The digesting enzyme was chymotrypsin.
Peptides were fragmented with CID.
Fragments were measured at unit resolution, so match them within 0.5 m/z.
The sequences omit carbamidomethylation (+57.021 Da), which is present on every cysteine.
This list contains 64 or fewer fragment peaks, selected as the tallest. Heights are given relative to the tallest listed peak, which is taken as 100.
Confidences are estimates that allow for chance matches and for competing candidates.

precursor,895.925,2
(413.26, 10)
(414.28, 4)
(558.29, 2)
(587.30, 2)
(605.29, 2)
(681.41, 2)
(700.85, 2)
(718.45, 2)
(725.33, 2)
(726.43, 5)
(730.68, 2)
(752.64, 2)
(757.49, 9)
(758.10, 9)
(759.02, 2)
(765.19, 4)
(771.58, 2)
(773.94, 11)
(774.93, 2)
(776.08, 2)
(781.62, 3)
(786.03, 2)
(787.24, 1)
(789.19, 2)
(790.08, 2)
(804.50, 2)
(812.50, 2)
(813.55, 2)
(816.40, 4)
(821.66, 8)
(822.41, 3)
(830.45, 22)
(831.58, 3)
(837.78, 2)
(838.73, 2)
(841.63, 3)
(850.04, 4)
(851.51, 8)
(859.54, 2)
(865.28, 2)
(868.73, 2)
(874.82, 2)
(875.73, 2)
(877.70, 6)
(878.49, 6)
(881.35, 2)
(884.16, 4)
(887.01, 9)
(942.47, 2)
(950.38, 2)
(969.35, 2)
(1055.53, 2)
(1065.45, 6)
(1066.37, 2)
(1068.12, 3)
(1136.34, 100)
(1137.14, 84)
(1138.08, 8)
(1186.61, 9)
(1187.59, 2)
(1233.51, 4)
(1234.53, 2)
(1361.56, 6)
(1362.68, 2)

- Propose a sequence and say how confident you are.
  CETTIGCKDPAQGQLL
How sure: 0.99
Lower-ranked matches: n/a

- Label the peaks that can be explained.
  b15++ 830.45
b14++ 773.94
y4-NH3 413.26
y11 1186.61
parent-H2O++ 887.01
b9 1065.45
b12 1361.56
y7 726.43
y4-NH3 iso1 414.28
b11 1233.51
y11 iso1 1187.59
b5 605.29
b5-H2O 587.30
b9 iso1 1066.37
b12 iso1 1362.68
b8 950.38
b11 iso1 1234.53

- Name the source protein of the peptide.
  Glycerol-3-phosphate dehydrogenase [NAD(+)], cytoplasmic (GPD1, P21695), residues 162 to 177.

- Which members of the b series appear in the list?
  b5, b8, b9, b11, b12, b14 and b15.

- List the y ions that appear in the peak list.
  y7 and y11.

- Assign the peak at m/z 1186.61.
  Ion y11 is the peak at m/z 1186.61: the last 11 residues (GCKDPAQGQLL), charge 1+.